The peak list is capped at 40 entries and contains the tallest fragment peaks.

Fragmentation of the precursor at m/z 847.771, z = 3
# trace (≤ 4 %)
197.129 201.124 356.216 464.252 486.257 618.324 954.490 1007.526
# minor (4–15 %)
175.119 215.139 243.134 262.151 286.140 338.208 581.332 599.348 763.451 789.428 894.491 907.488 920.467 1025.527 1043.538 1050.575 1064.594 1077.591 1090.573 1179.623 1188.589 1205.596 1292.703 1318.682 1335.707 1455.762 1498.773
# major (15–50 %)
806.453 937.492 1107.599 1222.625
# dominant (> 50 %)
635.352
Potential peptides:
1. ELLSGVATNSAYLDGLMK[+43.0058]PYLSR, 90%
Chemical formula: C112H181N29O36S; Protein: Transcription antitermination protein NusB (nusB, A0A6S5JRH4); Taxon: Enterobacter cloacae; Residues whose order the peaks leave open: E1-L2, S4-A11, P19-L21
Fragment ions: 635.35 -> y5 | 937.49 -> y7 | 806.45 -> y6 | 1222.63 -> y10 | 1107.60 -> y9 | 1205.60 -> y10-17 | 215.14 -> a2 | 243.13 -> b2 | 920.47 -> y7-17 | 789.43 -> y6-17 | 1335.71 -> y11 | 262.15 -> y2 | 175.12 -> y1 | 1090.57 -> y9-17 | 1043.54 -> b11 | 1025.53 -> b11-18 | 1498.77 -> y12 | 338.21 -> b3-18 | 1188.59 -> b12-18 | 286.14 -> LDG internal | 1050.58 -> y8 | 581.33 -> b6-18 | 1318.68 -> y11-17 | 356.22 -> b3 | 201.12 -> LS internal | 618.32 -> y5-17 | 954.49 -> b10-18

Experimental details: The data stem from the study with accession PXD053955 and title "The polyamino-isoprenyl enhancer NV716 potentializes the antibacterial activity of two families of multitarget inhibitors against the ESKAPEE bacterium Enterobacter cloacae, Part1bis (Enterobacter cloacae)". The analysed material came from Enterobacter cloacae. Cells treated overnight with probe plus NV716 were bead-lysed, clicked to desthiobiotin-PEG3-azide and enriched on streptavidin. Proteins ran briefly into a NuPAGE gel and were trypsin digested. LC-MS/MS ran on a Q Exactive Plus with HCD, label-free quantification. Conditions of this sample: strain: ATCC 23355; material: cell lysate; extract: streptavidin enrichment of click-labelled proteins. The proteins were cleaved with trypsin. Run on Q Exactive Plus. The peak lists were processed by MaxQuant, which moves fragments of known charge to their 1+ m/z.